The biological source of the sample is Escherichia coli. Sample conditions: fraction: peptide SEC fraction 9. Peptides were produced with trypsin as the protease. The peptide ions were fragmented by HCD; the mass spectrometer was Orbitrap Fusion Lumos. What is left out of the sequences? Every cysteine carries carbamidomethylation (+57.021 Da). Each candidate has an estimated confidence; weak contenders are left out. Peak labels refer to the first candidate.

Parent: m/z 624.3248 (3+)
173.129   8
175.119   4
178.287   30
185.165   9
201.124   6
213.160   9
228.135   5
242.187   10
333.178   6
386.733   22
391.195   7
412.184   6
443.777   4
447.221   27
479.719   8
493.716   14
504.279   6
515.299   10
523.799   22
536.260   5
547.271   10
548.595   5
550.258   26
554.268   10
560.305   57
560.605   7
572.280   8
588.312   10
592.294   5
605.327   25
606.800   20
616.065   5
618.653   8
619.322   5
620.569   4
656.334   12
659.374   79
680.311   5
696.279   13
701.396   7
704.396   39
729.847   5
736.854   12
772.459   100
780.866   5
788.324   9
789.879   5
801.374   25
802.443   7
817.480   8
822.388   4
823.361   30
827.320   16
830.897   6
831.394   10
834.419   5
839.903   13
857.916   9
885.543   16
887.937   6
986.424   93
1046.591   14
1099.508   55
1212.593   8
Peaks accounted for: 772.459 -> y7, 986.424 -> b9, 659.374 -> y6, 560.305 -> y5, 1099.508 -> b10, 823.361 -> b8, 447.221 -> y4, 550.258 -> b5, 386.733 -> y7^2, 606.800 -> b11^2, 885.543 -> y8, 493.716 -> b9^2, 656.334 -> b12^2, 185.165 -> int. IV-CO, 213.160 -> int. IV, 618.653 -> parent-NH3^3, 1212.593 -> b11, 333.178 -> y3, 412.184 -> b8^2, 228.135 -> int. LN
Putative peptide: TPHVDTGDYIIVLNADK
Certainty: 99%
Mods: none | Backbone bonds with an ion: 8 of 16 | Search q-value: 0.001 | Source protein: Large ribosomal subunit protein uL13 (rplM, P0AA12) | Location: 45-61 | Taxon: Escherichia coli | Observed mass: 1869.953 Da | Specificity: one end was not made by the enzyme